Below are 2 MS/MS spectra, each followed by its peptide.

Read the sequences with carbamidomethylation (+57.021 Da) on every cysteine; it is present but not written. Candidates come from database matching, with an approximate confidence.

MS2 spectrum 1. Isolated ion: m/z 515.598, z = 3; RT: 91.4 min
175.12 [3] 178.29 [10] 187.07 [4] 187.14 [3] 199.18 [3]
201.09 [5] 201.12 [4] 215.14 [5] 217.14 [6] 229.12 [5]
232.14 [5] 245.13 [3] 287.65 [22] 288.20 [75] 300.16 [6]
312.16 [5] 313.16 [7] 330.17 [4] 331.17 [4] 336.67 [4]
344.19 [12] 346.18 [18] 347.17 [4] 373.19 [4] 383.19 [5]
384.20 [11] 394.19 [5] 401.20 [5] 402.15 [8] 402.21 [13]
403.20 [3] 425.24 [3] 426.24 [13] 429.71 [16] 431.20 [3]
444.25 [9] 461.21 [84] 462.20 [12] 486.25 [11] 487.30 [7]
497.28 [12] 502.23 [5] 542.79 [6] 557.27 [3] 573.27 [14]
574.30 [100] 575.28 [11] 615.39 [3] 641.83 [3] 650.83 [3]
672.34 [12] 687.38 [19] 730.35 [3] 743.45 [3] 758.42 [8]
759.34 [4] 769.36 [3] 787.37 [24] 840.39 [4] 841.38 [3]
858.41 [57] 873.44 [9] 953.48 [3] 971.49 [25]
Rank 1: MLQEAVDALLDNGR
Confidence: secure
Peak identities:
175.12,y1
232.14,y2
346.18,y3
461.21,y4
574.30,y5
287.65,y5 2+
687.38,y6
344.19,y6 2+
758.42,y7
873.44,y8
650.83,y12 2+
245.13,b2
373.19,b3
502.23,b4
573.27,b5
672.34,b6
787.37,b7
858.41,b8
971.49,b9
557.27,y5-NH3
641.83,y12-H2O 2+
769.36,b7-H2O
840.39,b8-H2O
841.38,b8-NH3
953.48,b9-H2O
217.14,a2
187.07,DA internal
201.09,EA internal
201.12,LD-CO internal
229.12,LD internal
300.16,EAV internal

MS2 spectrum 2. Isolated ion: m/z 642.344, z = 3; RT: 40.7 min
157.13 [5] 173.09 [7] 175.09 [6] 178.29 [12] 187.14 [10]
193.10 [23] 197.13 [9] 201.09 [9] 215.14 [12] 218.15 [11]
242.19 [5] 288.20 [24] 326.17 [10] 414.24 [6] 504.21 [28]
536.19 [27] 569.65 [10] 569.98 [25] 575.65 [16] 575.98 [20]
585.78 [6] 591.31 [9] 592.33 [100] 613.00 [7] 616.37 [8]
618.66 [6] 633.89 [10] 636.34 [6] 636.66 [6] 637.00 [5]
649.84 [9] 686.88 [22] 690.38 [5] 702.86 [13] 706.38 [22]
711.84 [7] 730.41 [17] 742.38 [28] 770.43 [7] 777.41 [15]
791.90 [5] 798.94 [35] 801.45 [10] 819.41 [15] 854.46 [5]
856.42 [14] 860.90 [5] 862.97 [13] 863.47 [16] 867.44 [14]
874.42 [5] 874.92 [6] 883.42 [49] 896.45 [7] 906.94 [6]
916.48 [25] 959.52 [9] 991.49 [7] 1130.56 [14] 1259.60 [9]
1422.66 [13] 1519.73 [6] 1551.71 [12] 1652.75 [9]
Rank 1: AEQGKLDPVIGRDEEIR
Confidence: secure
Peak identities:
288.20,y2
592.33,y10 2+
649.84,y11 2+
706.38,y12 2+
770.43,y13 2+
798.94,y14 2+
862.97,y15 2+
575.65,y15 3+
618.66,y16 3+
201.09,b2
742.38,b7
819.41,b15 2+
854.46,y15-NH3 2+
867.44,b16-NH3 2+
173.09,a2
636.34,precursor-H2O 3+
326.17,LDP internal
414.24,GKLD internal
575.98,y15 3+ iso1
863.47,y15 2+ iso1

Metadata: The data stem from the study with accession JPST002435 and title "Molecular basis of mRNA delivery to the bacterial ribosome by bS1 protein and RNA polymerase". Derived from Escherichia coli. Whole-cell cross-linking of E. coli, RpoB pull-down, digestion, peptide size-exclusion chromatography fractionation; LC-MS/MS on Orbitrap Fusion Lumos. Experimental condition: fraction: peptide SEC fraction 10. Protease used: trypsin. Precursors were fragmented using HCD; instrument: Orbitrap Fusion Lumos.